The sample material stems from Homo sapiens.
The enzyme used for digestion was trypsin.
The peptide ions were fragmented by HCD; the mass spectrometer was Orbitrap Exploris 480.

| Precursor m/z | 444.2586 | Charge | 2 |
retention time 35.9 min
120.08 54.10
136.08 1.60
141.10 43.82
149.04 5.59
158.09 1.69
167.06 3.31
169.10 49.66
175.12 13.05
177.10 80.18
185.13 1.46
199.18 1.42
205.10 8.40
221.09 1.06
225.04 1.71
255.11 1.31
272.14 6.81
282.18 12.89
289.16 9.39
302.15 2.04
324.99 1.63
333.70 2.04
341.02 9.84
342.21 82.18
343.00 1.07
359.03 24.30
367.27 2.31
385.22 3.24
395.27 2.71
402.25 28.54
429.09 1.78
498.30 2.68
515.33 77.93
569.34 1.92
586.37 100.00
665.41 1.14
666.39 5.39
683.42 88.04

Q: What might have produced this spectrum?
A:
- GFPALINR, 0.99

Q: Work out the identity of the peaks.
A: imm F = 120.08 | int. PA-CO = 141.10 | y1-NH3 = 158.09 | int. PA = 169.10 | y1 = 175.12 | a2 = 177.10 | int. AL = 185.13 | b2 = 205.10 | y2-NH3 = 272.14 | int. PAL = 282.18 | y2 = 289.16 | b3 = 302.15 | y6-NH3++ = 333.70 | y6++ = 342.21 | y3-NH3 = 385.22 | int. PALI = 395.27 | y3 = 402.25 | y4-NH3 = 498.30 | y4 = 515.33 | y5-NH3 = 569.34 | y5 = 586.37 | y6-NH3 = 666.39 | y6 = 683.42

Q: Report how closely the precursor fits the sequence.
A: The error is +0.2 ppm relative to the theoretical m/z of 444.2585.

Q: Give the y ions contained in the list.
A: y1, y2, y3, y4, y5 and y6.

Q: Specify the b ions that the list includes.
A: b2 and b3.

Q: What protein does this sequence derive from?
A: Maltase-glucoamylase (MGAM, O43451), residues 1297 to 1304.